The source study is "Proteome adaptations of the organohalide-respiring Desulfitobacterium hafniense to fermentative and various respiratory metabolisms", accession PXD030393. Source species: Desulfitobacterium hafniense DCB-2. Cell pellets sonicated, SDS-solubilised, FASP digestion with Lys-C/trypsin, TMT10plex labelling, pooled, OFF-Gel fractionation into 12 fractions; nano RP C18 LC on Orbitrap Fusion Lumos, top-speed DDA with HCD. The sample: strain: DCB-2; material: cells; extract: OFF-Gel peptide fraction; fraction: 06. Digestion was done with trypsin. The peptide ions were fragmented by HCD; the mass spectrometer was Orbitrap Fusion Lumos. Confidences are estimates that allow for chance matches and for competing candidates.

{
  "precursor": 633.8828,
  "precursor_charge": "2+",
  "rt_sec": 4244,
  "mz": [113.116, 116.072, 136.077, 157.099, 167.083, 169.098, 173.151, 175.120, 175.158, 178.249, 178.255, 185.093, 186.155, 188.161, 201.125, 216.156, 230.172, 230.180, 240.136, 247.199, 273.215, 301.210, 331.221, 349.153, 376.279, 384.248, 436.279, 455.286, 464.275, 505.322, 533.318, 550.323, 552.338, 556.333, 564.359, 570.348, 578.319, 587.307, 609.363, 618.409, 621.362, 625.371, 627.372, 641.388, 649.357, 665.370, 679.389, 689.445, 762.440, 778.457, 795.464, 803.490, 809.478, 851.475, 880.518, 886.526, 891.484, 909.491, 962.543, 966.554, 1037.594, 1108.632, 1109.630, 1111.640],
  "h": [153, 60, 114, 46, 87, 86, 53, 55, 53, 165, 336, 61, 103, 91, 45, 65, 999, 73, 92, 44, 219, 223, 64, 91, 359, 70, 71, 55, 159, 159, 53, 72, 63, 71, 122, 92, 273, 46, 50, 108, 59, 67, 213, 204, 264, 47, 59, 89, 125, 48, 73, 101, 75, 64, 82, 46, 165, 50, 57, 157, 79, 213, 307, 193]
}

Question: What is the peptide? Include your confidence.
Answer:
1) (tmt)-AYNALEK(tmt) - 99%

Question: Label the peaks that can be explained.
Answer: 376.28 y1; 505.32 y2; 618.41 y3; 689.45 y4; 803.49 y5; 966.55 y6; 301.21 b1; 464.28 b2; 578.32 b3; 649.36 b4; 762.44 b5; 891.48 b6; 273.22 a1; 436.28 a2; 550.32 a3; 621.36 a4; 625.37 prec-NH3++; 349.15 int. YNA; 136.08 imm Y; 230.17 tag ion

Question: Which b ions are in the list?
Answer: b1, b2, b3, b4, b5 and b6.

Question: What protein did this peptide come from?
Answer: ABC transporter related (Dhaf_1551, B8FP76), residues 122 to 128.

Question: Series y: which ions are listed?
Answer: y1, y2, y3, y4, y5 and y6.

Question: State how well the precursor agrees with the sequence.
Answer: +9.9 ppm, based on a calculated m/z of 633.8765.